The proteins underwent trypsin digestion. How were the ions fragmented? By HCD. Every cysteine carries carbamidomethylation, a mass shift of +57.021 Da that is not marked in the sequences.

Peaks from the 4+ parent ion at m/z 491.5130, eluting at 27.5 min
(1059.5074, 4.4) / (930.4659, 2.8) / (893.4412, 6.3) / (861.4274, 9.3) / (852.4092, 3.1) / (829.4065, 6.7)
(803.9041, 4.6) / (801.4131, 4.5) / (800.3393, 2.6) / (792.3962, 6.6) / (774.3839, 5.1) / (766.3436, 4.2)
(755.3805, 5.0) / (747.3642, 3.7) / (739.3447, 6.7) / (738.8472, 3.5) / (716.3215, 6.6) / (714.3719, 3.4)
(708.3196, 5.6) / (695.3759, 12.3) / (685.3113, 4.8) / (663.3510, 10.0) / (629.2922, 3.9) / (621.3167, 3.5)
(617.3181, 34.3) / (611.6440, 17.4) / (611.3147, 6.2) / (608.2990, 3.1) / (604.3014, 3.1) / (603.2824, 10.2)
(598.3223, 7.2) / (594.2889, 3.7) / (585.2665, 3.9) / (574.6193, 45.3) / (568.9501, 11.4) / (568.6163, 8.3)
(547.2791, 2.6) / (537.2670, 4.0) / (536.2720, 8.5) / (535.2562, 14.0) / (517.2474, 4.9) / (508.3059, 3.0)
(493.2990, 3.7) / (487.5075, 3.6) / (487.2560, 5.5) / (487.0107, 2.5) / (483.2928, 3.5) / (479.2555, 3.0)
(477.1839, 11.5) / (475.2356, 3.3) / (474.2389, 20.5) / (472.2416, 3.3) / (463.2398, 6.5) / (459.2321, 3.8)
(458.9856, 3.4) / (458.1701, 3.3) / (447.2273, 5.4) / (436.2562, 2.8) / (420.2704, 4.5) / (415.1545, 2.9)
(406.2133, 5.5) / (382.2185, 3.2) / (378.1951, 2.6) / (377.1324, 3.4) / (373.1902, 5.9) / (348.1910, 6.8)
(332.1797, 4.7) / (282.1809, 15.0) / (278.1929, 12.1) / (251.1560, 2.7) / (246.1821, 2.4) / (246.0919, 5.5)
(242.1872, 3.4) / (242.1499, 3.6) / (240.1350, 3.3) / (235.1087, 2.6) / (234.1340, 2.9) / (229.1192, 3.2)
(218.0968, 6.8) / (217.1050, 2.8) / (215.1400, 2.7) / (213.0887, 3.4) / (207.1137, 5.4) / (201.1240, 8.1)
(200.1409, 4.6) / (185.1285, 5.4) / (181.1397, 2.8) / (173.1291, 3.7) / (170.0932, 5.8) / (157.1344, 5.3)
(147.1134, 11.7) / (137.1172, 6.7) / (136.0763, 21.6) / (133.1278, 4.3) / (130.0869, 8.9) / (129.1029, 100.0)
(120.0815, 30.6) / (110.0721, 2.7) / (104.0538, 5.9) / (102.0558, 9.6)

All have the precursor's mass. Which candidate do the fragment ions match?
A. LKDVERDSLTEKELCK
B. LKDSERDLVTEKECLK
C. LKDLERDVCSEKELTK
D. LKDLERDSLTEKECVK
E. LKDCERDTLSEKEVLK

D fits best. b and y ion matches: 8 for A, 10 for B, 9 for C, 18 for D and 10 for E.

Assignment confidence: 99%
Ions assigned:
* 102.06 = immonium E
* 129.10 = y1-H2O
* 130.09 = y1-NH3
* 147.11 = y1
* 242.19 = b2
* 246.18 = y2
* 332.18 = y5++
* 406.21 = y3
* 447.23 = y7++
* 463.24 = y15++++
* 479.26 = b8++
* 487.01 = p-H2O++++
* 487.26 = p-NH3++++
* 487.51 = p-NH3++++ isotope
* 517.25 = y4-H2O
* 535.26 = y4
* 536.27 = y13+++
* 547.28 = y9++
* 574.62 = y14+++
* 617.32 = y15+++
* 663.35 = y5
* 747.36 = y12++
* 774.38 = y6-H2O
* 792.40 = y6
* 803.90 = y13++
* 861.43 = y14++
* 893.44 = y7